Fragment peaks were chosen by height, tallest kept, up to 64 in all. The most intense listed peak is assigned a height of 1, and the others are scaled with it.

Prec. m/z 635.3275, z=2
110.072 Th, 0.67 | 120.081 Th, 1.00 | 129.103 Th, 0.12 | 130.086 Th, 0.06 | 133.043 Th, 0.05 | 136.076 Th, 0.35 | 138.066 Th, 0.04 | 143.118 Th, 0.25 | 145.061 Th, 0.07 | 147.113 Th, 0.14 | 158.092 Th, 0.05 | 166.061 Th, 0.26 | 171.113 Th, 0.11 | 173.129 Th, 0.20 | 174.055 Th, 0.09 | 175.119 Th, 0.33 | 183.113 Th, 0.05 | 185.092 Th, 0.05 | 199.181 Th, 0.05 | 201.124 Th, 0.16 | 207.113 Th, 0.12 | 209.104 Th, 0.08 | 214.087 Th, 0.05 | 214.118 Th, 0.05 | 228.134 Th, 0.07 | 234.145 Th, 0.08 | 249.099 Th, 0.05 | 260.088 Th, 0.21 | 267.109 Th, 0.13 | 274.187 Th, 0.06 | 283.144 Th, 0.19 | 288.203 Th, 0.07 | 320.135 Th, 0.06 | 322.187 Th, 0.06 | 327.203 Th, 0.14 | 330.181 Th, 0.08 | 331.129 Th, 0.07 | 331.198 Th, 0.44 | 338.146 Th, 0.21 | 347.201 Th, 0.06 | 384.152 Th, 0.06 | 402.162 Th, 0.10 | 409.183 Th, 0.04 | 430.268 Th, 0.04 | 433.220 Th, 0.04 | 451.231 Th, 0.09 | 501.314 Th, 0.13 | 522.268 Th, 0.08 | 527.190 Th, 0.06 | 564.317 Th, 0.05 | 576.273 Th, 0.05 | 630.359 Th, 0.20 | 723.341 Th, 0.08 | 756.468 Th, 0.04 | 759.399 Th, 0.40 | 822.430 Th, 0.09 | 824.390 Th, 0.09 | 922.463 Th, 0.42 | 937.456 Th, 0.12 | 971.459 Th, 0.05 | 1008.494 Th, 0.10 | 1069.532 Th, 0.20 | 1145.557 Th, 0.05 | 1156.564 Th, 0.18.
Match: LSFYEENIVR
P(correct): 0.99
Molecular formula: C58H88N14O18; Calculated mass: 1268.6401 Da; Mass error: +0.3 ppm; Matched intensity: 44%; Backbone bonds with an ion: 8 of 9; Residues whose order the peaks leave open: N7-I8
Interpreted peaks:
mz,ion
120.081,imm. F
922.463,y7
759.399,y6
136.076,imm. Y
175.119,y1
630.359,y5
1069.532,y8
173.129,a2
1156.564,y9
201.124,b2
327.203,int. NIV
501.314,y4
330.181,b3-H2O
228.134,int. NI
274.187,y2
158.092,y1-NH3
183.113,b2-H2O

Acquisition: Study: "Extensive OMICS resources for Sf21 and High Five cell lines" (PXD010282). The study's record names Spodoptera frugiperda and Trichoplusia ni. Conditions of this sample: strain: Sf21; material: cells; extract: tryptic peptides, high pH reversed-phase prefractionated; method: MaxQuant Andromeda peak list, HCD FTMS. The digestion used trypsin. Charge deconvolution was applied to those fragments whose charge was readable.